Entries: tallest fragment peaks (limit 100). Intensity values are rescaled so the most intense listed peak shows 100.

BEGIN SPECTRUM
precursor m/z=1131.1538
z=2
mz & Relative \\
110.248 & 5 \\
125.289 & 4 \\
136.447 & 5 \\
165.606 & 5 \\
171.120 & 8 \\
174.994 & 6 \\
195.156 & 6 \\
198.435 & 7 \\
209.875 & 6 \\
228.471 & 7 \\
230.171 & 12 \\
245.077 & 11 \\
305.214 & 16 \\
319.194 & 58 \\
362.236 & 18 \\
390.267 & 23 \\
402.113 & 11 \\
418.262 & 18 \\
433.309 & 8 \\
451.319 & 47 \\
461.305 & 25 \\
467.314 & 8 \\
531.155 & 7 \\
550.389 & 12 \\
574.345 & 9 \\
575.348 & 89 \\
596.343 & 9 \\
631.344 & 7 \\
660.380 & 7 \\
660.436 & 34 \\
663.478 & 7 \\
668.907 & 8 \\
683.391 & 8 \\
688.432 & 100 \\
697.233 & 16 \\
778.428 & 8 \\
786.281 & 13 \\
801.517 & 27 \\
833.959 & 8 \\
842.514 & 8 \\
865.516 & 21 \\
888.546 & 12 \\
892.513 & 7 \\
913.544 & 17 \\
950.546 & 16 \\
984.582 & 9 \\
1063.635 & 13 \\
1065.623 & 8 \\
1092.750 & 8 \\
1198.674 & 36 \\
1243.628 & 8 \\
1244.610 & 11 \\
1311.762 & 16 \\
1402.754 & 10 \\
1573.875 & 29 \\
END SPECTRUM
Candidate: (+304.21)-GVNLPGAAVDLP(+15.99)AVSEK(+304.21) - outside chance
Peak assignments:
- 305.214: intact tag
- 362.236: b1
- 433.309: a2
- 451.319: y1
- 461.305: b2
- 575.348: b3
- 660.436: a4
- 688.432: b4
- 913.544: b7
- 950.546: y6
- 984.582: b8
- 1063.635: y7
- 1198.674: b10
- 1311.762: b11
- 1573.875: y13

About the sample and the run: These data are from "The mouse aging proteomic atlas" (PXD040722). The sample was prepared from Mus musculus. The sample: strain: C57BL/6J; genotype: wild type; mixed in run: ages 6, 15, 24 and 30 months. Proteolytic enzyme: trypsin. The instrument in this experiment was Orbitrap Fusion Lumos.